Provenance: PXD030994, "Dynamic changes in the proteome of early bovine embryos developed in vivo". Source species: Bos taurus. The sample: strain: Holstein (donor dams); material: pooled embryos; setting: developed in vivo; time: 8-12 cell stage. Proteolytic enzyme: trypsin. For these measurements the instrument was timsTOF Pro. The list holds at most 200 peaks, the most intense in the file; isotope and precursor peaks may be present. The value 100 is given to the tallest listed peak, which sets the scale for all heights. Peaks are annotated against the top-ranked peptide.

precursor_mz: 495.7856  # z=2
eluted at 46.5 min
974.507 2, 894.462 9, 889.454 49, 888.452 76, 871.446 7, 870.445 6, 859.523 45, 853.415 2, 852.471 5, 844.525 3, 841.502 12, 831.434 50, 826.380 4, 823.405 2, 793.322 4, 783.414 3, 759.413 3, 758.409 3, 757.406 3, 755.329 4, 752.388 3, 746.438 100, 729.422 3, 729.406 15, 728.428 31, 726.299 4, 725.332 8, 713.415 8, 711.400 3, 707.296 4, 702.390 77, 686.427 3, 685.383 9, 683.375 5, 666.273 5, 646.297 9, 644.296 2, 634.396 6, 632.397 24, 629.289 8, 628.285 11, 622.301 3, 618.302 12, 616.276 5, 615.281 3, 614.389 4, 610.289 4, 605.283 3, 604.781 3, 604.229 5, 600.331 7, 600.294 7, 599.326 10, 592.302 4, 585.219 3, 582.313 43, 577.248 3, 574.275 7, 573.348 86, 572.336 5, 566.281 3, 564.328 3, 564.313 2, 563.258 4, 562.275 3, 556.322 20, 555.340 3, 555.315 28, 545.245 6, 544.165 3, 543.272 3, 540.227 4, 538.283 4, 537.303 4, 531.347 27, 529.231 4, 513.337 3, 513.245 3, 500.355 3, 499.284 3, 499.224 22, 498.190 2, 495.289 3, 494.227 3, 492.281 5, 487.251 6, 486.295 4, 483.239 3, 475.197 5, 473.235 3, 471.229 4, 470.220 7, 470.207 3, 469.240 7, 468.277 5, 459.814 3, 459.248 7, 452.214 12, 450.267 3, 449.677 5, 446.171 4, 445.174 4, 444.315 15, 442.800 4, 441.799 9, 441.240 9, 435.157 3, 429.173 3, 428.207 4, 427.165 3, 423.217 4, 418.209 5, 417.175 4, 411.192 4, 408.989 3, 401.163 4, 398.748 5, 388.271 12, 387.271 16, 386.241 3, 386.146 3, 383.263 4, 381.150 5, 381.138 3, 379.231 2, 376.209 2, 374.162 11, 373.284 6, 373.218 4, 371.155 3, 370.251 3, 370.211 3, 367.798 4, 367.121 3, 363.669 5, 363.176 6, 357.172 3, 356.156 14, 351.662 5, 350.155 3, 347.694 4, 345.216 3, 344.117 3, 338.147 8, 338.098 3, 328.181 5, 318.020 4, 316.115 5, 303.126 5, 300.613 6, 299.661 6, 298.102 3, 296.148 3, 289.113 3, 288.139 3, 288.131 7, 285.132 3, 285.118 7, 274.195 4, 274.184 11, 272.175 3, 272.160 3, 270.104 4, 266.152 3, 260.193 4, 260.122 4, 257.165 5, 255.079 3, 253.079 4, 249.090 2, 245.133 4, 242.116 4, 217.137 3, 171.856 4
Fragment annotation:
260.193 → y2 +LK
373.284 → y3 +L
444.315 → y4 +A
531.347 → y5 +S
632.397 → y6 +T
746.438 → y7 +N
859.523 → y8 +L
245.133 → b2 +ML
618.302 → b6
513.337 → y5-H2O
614.389 → y6-H2O
728.428 → y7-H2O
729.406 → y7-NH3
841.502 → y8-H2O
217.137 → a2
260.122 → internal TSA
272.160 → internal SAL
Assignment: MLNTSALLK
How sure: 99%
Next best: none found
Mods: none; Chemical formula: C43H79N11O13S; Calculated mass: 989.5580 Da; Explained intensity: 22%; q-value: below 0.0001; Protein match: Clusterin (CLU, P17697); Measured neutral mass: 989.557 Da; Order not shown by the fragments: L8-K9